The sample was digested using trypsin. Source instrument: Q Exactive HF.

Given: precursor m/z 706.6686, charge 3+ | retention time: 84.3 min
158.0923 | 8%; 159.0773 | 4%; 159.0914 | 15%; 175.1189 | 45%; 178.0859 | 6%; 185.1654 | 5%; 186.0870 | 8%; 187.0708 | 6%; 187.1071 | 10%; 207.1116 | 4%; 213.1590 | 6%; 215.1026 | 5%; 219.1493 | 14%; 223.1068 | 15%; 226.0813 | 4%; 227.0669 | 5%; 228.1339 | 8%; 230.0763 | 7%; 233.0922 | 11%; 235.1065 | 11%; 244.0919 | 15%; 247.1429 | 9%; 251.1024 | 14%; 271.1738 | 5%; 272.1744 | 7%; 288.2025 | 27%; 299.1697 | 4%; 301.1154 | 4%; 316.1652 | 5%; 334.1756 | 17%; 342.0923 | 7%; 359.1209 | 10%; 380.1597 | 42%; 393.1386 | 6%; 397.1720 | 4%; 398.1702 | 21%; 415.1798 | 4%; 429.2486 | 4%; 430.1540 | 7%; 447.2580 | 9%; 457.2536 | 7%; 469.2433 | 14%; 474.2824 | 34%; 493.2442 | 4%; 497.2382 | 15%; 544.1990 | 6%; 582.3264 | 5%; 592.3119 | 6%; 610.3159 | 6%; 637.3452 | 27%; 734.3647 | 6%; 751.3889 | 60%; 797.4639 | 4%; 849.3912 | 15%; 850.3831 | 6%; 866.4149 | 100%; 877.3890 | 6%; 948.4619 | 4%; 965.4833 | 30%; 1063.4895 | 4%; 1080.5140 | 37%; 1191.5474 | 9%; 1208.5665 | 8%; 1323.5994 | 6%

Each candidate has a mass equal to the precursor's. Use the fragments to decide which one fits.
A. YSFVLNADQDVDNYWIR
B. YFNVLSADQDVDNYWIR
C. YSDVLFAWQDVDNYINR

YSFVLNADQDVDNYWIR, labeled A.

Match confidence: secure, 99%
Ions assigned:
mz,ion
866.41,y6
751.39,y5
175.12,y1
380.16,b3-18
1080.51,y8
474.28,y3
965.48,y7
637.35,y4
288.20,y2
398.17,b3
334.18,int SFV
244.09,int DQ
223.11,a2
159.09,imm. W
849.39,y6-17
497.24,b4
219.15,int FV-28
469.24,a4
251.10,b2
233.09,b2-18
235.11,int SF
359.12,int DQD
187.11,int DV-28
1191.55,y9-17
247.14,int FV
447.26,int SFVL
228.13,int LN
186.09,int NA
1208.57,y9
158.09,y1-17
230.08,int DN
457.25,y3-17
430.15,int ADQD
393.14,int DNY
187.07,int AD
1323.60,y10
734.36,y5-17
213.16,int VL
592.31,b5-18
850.38,y6-17 13C
271.17,y2-17
215.10,int DV
316.17,int SFV-18
185.17,int VL-28
1063.49,y8-17
948.46,y7-17
301.12,int NAD
159.08,int AD-28
207.11,int SF-28
299.17,int LNA